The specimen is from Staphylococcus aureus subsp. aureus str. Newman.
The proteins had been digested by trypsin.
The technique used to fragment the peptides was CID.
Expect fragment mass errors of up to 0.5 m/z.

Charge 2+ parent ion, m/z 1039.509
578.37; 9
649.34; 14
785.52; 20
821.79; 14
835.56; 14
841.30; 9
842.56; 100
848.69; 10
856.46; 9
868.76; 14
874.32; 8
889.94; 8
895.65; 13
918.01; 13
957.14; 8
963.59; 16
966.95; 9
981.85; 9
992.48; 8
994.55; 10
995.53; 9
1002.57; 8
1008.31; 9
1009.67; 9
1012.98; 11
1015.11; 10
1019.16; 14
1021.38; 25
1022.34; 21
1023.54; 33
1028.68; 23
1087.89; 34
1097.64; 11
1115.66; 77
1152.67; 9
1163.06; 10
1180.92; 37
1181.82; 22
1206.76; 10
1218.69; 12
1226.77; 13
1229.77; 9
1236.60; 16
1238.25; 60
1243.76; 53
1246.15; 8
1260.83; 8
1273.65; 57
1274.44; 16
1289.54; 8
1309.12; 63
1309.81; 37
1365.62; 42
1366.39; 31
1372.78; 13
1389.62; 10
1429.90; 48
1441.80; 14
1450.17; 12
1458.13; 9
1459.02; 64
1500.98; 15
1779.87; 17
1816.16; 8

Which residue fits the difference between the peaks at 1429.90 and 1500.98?
Gap 71.08: alanine (A), residue mass 71.04.

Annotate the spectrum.
785.52 y7+
842.56 y8+ +G
1028.68 y9+ +W
1115.66 y10+ +S
1243.76 y11+ +Q
1429.90 y12+ +W
1500.98 y13+ +A
578.37 b5+
649.34 b6+ +A
835.56 b7+ +W
963.59 b8+ +Q
1236.60 b10+ +SW
1779.87 b15+
1097.64 y10-H2O+
1218.69 b10-H2O+

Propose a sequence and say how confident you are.
YVEADAWQSWGPYLLSGK[+8.0142]
Match confidence: 99%

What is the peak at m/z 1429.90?
It is y12+ at m/z 1429.90: the last 12 residues (WQSWGPYLLSGK), charge 1+.